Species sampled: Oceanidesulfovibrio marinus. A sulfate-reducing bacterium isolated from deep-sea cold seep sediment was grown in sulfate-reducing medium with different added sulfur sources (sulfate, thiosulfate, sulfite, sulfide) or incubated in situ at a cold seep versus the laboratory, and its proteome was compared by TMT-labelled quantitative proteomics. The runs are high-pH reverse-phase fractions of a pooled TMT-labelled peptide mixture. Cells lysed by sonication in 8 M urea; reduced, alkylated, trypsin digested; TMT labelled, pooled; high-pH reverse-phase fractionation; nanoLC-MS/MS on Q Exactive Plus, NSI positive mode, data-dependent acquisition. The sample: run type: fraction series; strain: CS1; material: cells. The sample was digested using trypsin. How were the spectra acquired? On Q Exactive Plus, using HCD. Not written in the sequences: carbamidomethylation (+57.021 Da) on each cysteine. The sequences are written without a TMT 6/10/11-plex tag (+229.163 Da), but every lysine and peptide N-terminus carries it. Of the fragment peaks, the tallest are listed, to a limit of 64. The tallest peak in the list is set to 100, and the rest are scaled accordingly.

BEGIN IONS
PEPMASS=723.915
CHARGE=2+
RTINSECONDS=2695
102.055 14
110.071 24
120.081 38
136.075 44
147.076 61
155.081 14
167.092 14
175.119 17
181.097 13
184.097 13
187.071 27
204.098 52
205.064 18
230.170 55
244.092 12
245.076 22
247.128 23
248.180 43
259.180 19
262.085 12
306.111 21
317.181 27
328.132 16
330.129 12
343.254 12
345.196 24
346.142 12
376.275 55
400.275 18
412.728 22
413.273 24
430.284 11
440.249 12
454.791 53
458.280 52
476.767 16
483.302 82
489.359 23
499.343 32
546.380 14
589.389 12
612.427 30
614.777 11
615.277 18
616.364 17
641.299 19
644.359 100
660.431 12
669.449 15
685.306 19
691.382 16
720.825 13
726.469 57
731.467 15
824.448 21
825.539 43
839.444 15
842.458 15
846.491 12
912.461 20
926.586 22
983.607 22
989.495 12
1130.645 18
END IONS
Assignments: 147.076 = y1 +Q | 204.098 = y2 +G | 317.181 = y3 +L | 400.275 = b2 +AV | 499.343 = b3 +V | 612.427 = b4 +L | 669.449 = b5 +G | 726.469 = b6 +G | 825.539 = b7 +V | 926.586 = b8 +T | 983.607 = b9 +G | 1130.645 = b10 +M(+15.99) | 187.071 = y2-NH3 | 306.111 = TGM(+15.99) internal | 230.170 = cleaved tag
Hits: {"AVVLGGVTGM(+15.99)LGQ": "99%"}
Molecular formula: C60[13C]4H112N15[15N]O19S
Calculated monoisotopic mass: 1445.8115 Da
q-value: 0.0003
Protein: dTDP-4-dehydrorhamnose reductase (rfbD, A0A6P1ZIN2)
Protein positions: 10-22